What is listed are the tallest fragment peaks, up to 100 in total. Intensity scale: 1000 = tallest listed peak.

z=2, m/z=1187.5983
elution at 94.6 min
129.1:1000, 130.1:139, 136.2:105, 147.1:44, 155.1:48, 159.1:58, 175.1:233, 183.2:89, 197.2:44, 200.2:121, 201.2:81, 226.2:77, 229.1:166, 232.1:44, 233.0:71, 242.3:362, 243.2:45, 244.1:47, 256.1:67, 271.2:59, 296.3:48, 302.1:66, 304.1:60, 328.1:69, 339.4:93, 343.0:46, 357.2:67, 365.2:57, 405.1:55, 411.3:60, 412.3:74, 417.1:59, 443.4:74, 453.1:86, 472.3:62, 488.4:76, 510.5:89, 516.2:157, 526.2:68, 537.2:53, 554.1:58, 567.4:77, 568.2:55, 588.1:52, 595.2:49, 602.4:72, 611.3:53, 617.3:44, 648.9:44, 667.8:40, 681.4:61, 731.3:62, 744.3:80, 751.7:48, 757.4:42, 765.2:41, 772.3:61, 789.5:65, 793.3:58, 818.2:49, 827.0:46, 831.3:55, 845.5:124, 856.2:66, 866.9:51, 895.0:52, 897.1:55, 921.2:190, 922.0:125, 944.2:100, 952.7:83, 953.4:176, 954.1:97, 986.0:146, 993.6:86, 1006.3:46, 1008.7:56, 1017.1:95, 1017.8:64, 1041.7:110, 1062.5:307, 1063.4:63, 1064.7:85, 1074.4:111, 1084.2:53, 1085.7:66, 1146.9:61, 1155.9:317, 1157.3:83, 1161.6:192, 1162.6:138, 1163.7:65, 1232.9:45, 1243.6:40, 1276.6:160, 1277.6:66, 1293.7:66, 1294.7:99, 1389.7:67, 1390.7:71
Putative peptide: LDLKPGM[Oxidation]TLLDVGC[Carbamidomethyl]GWGGALER
Confidence: very strong, 99%
Chemical formula: C103H168N28O32S2
Error: -0.0 ppm
Share of listed intensity explained: 25%
Cleavages seen: 12 of 21
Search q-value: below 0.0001
From protein: Methoxy mycolic acid synthase 1 (MSMEG_0913, A0QQX8)
Protein's organism: Mycolicibacterium smegmatis
Assigned peaks: 159.1 imm(W), 175.1 y1, 229.1 b2, 304.1 y2, 488.4 y4, 567.4 b5, 602.4 y6, 845.5 y8, 944.2 b18(2+) or y18-H2O(2+), 1017.1 y19(2+), 1062.5 y10, 1063.4 y10 13C, 1064.7 y20-H2O(2+), 1161.6 y11, 1162.6 y11 13C, 1276.6 y12, 1277.6 y12 13C, 1294.7 b12-H2O, 1389.7 y13, 1390.7 y13 13C

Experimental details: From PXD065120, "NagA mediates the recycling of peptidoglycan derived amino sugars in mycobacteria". Species of origin: Mycolicibacterium smegmatis. Peptides were produced with trypsin as the protease. Mass spectrometer used: Orbitrap Fusion. The fragment scans are low resolution (about ±0.5 m/z).